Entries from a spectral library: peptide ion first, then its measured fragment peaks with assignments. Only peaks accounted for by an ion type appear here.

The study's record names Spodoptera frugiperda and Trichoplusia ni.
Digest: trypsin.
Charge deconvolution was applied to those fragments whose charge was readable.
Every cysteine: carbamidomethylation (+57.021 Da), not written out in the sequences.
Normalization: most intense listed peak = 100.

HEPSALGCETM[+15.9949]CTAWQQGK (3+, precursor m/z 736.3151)
110.07	46	immonium H
129.10	61	y1-18
130.09	29	y1-17
133.04	27	immonium C(cam)
147.11	55	y1
159.09	35	immonium W
171.11	41	int. LG
204.13	51	y2
218.06	13	int. GC
239.11	39	a2
249.10	29	b2-18
256.13	14	int. PSA
257.12	30	int. QQ
267.11	100	b2
314.18	22	y3-18
315.17	32	y3-17
332.19	31	y3
442.24	16	y4-18
443.22	38	y4-17
460.25	24	y4
522.23	38	b5
635.32	49	b6
646.33	44	y5
692.34	35	b7
717.37	34	y6
818.41	28	y7
852.37	24	b8
978.45	33	y8
1064.45	14	b10-18
ID confidence: 0.99

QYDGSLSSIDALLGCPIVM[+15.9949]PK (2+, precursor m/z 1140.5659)
129.10	25	y1-18
136.08	25	immonium Y
147.11	25	y1
183.15	37	int. PI-28
201.12	22	int. SL
211.14	24	int. PI
226.16	19	y2-18
242.08	27	int. DGS-18
244.17	97	y2
260.09	20	int. DGS
264.13	56	a2
275.10	49	b2-17
292.13	20	b2
300.16	16	int. IDA
310.21	24	int. PIV
327.20	42	y3-64
371.17	15	int. CPI
389.15	22	b3-18
390.13	39	b3-17
391.20	97	y3
407.16	17	b3
426.27	22	y4-64
447.15	35	b4-17
457.25	34	int. PIVM[+15.9949]
490.27	37	y4
533.20	19	b5-18
534.18	58	b5-17
636.41	72	y6-64
647.27	18	b6-17
700.41	100	y6
734.30	15	b7-17
796.44	16	y7-64
853.46	71	y8-64
860.44	22	y7
917.46	86	y8
966.55	45	y9-64
1030.55	52	y9
1048.45	15	b10-18
1079.63	20	y10-64
1119.50	16	b11-18
1214.67	19	y11
1265.69	44	y12-64
1329.69	38	y12
1465.82	19	y14-64
1552.84	28	y15-64
ID confidence: 0.99

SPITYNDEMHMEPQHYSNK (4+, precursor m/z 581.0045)
110.07	77	immonium H
129.10	49	y1-18
130.09	18	y1-17
136.08	100	immonium Y
147.11	27	y1
157.10	64	a2
183.15	39	int. PI-28
185.09	41	b2
187.14	17	int. IT-28
197.13	13	int. IT-18
211.14	10	int. PI
215.14	19	int. IT
226.12	14	int. PQ
230.08	6	int. ND
237.12	71	int. TY-28
261.16	11	y2
265.12	17	int. TY
269.11	12	int. MH
280.17	8	b3-18
301.13	7	int. HY
348.19	19	y3
359.12	8	int. NDE
398.15	6	int. EMH
511.25	19	y4
648.31	19	y5
873.43	34	y7
961.89	6	y15^2+
1133.51	11	y9
1270.56	17	y10
1742.69	9	y14-17
1759.71	22	y14
ID confidence: 0.99